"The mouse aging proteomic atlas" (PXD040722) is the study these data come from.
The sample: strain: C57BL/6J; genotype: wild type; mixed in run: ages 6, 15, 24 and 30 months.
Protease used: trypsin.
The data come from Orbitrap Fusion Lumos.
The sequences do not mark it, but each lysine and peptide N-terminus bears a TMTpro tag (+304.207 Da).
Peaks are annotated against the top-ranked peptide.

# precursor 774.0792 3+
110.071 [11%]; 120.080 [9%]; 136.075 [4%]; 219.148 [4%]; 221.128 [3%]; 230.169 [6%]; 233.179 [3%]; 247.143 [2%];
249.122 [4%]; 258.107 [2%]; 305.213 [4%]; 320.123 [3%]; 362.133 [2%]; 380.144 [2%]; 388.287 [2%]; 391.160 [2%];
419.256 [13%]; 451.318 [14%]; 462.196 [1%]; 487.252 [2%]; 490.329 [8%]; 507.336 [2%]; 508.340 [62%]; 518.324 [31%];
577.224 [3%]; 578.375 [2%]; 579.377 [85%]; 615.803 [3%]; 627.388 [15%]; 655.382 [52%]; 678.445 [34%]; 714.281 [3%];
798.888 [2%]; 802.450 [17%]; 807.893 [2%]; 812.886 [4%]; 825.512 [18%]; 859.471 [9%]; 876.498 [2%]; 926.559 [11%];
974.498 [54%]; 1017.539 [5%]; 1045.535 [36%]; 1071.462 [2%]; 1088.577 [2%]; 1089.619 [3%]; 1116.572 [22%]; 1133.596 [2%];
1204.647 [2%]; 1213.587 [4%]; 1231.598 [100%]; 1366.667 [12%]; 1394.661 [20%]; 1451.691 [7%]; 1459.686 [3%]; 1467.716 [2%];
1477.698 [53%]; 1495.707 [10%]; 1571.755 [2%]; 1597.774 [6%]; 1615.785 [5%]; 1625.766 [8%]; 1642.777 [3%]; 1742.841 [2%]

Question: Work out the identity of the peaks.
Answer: immonium H at 110.071; immonium F at 120.080; immonium Y at 136.075; int(FV-CO) at 219.148; int(TF-CO) at 221.128; int(FV) at 247.143; int(TF) at 249.122; int(DAA) at 258.107; tag ion at 305.213; int(FGD) at 320.123; int(DYT-H2O) at 362.133; int(DYT) at 380.144; int(FGDA) at 391.160; b1 at 419.256; y1 at 451.318; a2 at 490.329; y2 at 508.340; b2 at 518.324; y3 at 579.377; a3 at 627.388; b3 at 655.382; y4 at 678.445; b4 at 802.450; b12-H2O²⁺ at 812.886; y5 at 825.512; b5 at 859.471; y6 at 926.559; b6 at 974.498; a7 at 1017.539; b7 at 1045.535; a8 at 1088.577; y7 at 1089.619; b8 at 1116.572; y8 at 1204.647; b9-H2O at 1213.587; b9 at 1231.598; a10 at 1366.667; b10 at 1394.661; a11 at 1467.716; b11-H2O at 1477.698; b11 at 1495.707; b12 at 1642.777

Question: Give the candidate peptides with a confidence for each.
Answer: NVHFGDAADYTFVAGK
ID confidence: very high, 99%
Other possibilities: n/a

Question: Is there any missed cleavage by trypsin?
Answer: None were missed.

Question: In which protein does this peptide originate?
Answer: Titin (Ttn, A2ASS6), residues 3035 to 3050.

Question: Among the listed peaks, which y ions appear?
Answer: y1, y2, y3, y4, y5, y6, y7 and y8.

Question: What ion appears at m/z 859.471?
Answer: m/z 859.471 corresponds to b5, i.e. the first 5 residues (NVHFG), charge 1+.